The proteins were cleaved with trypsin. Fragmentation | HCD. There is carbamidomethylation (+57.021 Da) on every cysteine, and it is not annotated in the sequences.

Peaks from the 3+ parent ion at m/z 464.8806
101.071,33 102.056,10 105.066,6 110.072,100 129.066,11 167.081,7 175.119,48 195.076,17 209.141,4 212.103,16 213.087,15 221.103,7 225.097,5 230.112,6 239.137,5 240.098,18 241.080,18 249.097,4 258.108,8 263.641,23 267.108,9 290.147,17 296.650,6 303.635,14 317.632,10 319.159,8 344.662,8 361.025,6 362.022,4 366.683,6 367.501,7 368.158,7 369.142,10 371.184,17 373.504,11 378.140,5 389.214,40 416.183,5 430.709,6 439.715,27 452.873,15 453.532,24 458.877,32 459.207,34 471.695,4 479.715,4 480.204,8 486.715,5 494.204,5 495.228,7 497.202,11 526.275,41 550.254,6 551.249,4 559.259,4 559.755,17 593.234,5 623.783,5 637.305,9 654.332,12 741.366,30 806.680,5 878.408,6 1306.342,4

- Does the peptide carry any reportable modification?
  No, nothing to report.

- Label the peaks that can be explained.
  175.119 -> y_1 +R; 290.147 -> y_2 +D; 389.214 -> y_3 +V; 526.275 -> y_4 +H; 263.641 -> y_4^2; 654.332 -> y_5 +Q; 741.366 -> y_6 +S; 371.184 -> y_6^2; 439.715 -> y_7^2 +H; 258.108 -> b_2 +QE; 637.305 -> y_5-NH3; 319.159 -> y_5-NH3^2; 430.709 -> y_7-H2O^2; 495.228 -> y_8-H2O^2; 559.259 -> y_9-H2O^2; 559.755 -> y_9-NH3^2; 623.783 -> y_10-H2O^2; 240.098 -> b_2-H2O; 241.080 -> b_2-NH3; 368.158 -> b_3-H2O; 369.142 -> b_3-NH3; 497.202 -> b_4-H2O; 317.632 -> b_5-H2O^2; 494.204 -> b_8-NH3^2; 101.071 -> a_1; 230.112 -> a_2; 458.877 -> p-H2O^3; 459.207 -> p-NH3^3; 225.097 -> internal HS; 249.097 -> internal EH-H2O; 267.108 -> internal EH; 102.056 -> imm E; 110.072 -> imm H

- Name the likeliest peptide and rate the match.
  QEQEHSQHVDR
Posterior probability: 99%

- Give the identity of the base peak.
  m/z: 110.072 | Ion: imm H | Description: the immonium ion of histidine

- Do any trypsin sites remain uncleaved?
  No missed sites.